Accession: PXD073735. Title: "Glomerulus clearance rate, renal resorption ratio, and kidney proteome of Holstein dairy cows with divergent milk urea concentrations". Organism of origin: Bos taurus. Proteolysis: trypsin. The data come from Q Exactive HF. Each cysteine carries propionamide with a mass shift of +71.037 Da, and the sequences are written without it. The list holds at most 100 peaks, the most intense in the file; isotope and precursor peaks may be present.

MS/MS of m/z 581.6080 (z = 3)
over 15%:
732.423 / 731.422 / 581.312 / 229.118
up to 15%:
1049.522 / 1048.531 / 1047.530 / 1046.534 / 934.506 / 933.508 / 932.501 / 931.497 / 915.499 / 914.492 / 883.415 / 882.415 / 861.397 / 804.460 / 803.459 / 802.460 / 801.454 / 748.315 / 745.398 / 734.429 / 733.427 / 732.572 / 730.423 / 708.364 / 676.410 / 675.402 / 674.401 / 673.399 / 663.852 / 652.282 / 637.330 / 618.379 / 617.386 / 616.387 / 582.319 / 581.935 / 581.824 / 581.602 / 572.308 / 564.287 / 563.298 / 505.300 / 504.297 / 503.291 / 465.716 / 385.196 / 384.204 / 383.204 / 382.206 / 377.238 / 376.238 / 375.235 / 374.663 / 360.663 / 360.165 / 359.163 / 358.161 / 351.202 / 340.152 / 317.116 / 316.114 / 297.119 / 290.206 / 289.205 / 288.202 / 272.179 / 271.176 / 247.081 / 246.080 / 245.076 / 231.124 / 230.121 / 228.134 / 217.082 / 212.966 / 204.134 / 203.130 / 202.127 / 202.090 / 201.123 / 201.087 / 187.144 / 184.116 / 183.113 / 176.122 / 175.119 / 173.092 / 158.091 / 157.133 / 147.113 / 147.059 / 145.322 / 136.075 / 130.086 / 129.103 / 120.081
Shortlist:
#1 (pyro)-QFNHTHICAGASAFGK 90%
Modified residues: cyclisation to pyroglutamate on the N-terminus; Monoisotopic mass: 1741.7995 Da; Intensity explained: 5%; Taxon: Bos taurus; Precursor neutral mass: 1741.802 Da; Order taken from the database: Q1-H6, G10-A13
Fragment ions: 120.081 -> imm F, 129.103 -> y1-H2O, 130.086 -> y1-NH3, 147.113 -> y1, 204.134 -> y2, 351.202 -> y3, 374.663 -> b6++, 637.330 -> y7, 652.282 -> b12-H2O++, 708.364 -> y8, 748.315 -> b6, 861.397 -> b7, 882.415 -> y9, 883.415 -> y9 iso1